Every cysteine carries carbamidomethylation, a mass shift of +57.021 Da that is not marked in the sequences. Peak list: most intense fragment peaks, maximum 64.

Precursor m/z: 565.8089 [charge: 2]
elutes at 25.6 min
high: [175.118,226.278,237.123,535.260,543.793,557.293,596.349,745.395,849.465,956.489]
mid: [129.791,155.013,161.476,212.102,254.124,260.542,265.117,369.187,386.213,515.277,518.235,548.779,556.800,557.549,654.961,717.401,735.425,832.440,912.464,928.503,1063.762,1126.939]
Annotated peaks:
175.118 → y1 +R
386.213 → y3 +PN
596.349 → y5 +PL
515.277 → y8++ +YNR
265.117 → b2 +TY
535.260 → b4 +NR
745.395 → b6 +PL
956.489 → b8 +PN
369.187 → y3-NH3
735.425 → y6-NH3
849.465 → y7-NH3
518.235 → b4-NH3
237.123 → a2
717.401 → a6
556.800 → precursor-H2O++
557.293 → precursor-NH3++
212.102 → internal-PN
Best candidate: TYNRPLPNR (prob. 0.98)
Elemental formula: C49H79N17O14
Theoretical neutral mass: 1129.5992 Da
Error: +3.5 ppm
Bond coverage: 5 of 8
Organism: Chlamydomonas reinhardtii
Residues the ladder does not order: N3-R4, P5-L6, P7-N8

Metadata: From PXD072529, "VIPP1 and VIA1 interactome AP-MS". The study covers Synechocystis sp. PCC 6803 and Chlamydomonas reinhardtii. Sample conditions: extract: co-immunoprecipitation eluate, in-gel trypsin digest. Protein cleavage by trypsin. Peptide fragmentation: HCD.